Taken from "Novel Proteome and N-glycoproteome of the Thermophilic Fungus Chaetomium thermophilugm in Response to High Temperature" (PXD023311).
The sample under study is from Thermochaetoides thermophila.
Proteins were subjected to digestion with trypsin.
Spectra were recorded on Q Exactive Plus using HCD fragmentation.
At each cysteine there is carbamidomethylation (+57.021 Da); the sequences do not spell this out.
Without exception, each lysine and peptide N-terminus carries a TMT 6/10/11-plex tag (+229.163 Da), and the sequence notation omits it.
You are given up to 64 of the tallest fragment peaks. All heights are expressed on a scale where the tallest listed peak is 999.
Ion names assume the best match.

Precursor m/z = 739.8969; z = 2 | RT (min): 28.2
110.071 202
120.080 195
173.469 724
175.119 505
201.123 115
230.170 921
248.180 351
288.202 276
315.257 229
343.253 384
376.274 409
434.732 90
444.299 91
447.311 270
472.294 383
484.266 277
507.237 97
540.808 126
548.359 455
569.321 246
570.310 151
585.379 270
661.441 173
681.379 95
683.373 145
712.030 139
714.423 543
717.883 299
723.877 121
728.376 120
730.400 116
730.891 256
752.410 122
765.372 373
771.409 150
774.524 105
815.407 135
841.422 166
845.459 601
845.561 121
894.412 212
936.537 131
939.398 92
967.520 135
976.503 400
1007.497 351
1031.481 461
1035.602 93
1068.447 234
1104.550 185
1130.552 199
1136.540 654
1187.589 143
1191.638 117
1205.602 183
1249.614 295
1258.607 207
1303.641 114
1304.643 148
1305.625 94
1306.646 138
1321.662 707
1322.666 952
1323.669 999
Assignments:
175.12 → y1
765.37 → y6
894.41 → y7
1007.50 → y8
1136.54 → y9
343.25 → b1
472.29 → b2
585.38 → b3
714.42 → b4
845.46 → b5
976.50 → b6
1104.55 → b7
1205.60 → b8
1187.59 → b8-H2O
315.26 → a1
444.30 → a2
730.89 → p-H2O++
230.17 → whole tag
Candidates, best first:
  LELEMMQTVR, confident
PTMs: only the fixed ones; Monoisotopic mass: 1477.7836 Da; Mass error: -2.9 ppm; Backbone bonds with an ion: 9 of 9; Source protein: Small ribosomal subunit protein mS35 mitochondrial conserved domain-containing protein (CTHT_0045060, G0S998); Residues: 137-146; Species: Chaetomium thermophilum; Precursor neutral mass: 1477.779 Da; Residues the ladder does not order: none
Likely co-fragmented peptide: AGPDTGSSEVQIAILTAK (3+, m/z 739.42): y1 376.27, y2 447.31, y3 548.36, b4 570.31, y4 661.44, b6 728.38, y5 774.52, b7 815.41, y6 845.56, b9 1031.48, b10 1130.55, b11 1258.61